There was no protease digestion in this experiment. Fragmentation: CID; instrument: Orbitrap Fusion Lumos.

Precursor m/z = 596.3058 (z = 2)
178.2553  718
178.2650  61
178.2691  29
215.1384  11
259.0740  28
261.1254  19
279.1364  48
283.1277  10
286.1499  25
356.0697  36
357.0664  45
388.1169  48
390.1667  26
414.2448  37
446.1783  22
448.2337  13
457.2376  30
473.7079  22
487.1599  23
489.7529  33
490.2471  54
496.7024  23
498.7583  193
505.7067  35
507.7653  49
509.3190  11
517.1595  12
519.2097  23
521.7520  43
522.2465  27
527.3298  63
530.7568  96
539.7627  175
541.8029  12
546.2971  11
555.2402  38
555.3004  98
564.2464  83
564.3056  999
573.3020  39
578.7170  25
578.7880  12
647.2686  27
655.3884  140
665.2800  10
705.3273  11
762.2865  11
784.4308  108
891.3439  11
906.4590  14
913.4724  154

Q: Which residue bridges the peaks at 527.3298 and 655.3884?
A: It works out to 128.0586, which fits glutamine (Q) (residue mass 128.0586).

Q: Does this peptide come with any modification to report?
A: Reportable modification: yes; oxidation on M8.

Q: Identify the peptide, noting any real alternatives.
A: REKLQEEM[Oxidation]L
Confidence: very strong, 99%

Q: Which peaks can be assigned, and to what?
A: y2-CH4SO = 215.1384, y2-H2O = 261.1254, y2 = 279.1364, b2 = 286.1499, y3-H2O = 390.1667, b3 = 414.2448, b7-H2O++ = 448.2337, b7++ = 457.2376, b4-H2O = 509.3190, y4-H2O = 519.2097, b8-H2O++ = 521.7520, b8-NH3++ = 522.2465, b4 = 527.3298, b8++ = 530.7568, p-CH4SO++ = 564.3056, y5-H2O = 647.2686, b5 = 655.3884, y5 = 665.2800, b6 = 784.4308, y7 = 906.4590, b7 = 913.4724